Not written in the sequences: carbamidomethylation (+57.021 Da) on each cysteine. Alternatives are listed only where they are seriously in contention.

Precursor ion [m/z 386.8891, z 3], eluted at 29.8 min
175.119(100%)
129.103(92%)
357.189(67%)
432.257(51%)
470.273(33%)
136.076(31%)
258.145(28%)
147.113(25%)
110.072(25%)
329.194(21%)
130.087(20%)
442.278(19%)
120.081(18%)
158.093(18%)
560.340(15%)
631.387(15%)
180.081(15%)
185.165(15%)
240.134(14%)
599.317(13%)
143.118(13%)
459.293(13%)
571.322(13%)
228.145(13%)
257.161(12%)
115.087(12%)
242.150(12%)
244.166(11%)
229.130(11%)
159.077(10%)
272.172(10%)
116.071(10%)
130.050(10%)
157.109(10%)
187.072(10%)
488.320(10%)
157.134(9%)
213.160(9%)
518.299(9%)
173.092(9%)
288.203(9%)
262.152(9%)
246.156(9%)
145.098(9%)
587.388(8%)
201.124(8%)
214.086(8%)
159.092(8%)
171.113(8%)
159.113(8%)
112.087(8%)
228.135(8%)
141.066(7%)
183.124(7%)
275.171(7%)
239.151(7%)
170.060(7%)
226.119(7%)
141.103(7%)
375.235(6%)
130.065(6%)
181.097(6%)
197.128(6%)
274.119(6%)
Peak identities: 147.11 [y1]; 275.17 [y2]; 459.29 [y4]; 560.34 [y5]; 228.15 [b2]; 357.19 [b3]; 470.27 [b4]; 599.32 [b5]; 129.10 [y1-H2O]; 130.09 [y1-NH3]; 257.16 [y2-H2O]; 258.15 [y2-NH3]; 329.19 [a3]; 442.28 [a4]; 571.32 [a5]; 112.09 [immonium R-NH3]
What it could be:
1. RAELETALQK (99%)
Modifications: none | Theoretical neutral mass: 1157.6404 Da | Mass error: +4.3 ppm | Intensity explained: 39% | Bond coverage: 7 of 9 | From protein: Keratin, type II cytoskeletal 4 (Krt4, P07744) | Taxon: Mus musculus | Neutral mass: 1157.645 Da | Residues whose order the peaks leave open: R1-A2, A7-L8

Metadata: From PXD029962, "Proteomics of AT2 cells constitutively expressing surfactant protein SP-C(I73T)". Material from Mus musculus was analysed. Experimental condition: strain: C57BL/6J; material: isolated lung alveolar type 2 cells; genotype: Sftpc I73T knock-in with Emc3 deletion in AT2 cells (I73T/CreERT;Emc3 flox/flox). Enzymatic digestion was performed using trypsin. For these measurements the instrument was Q Exactive HF and fragmentation was done by HCD.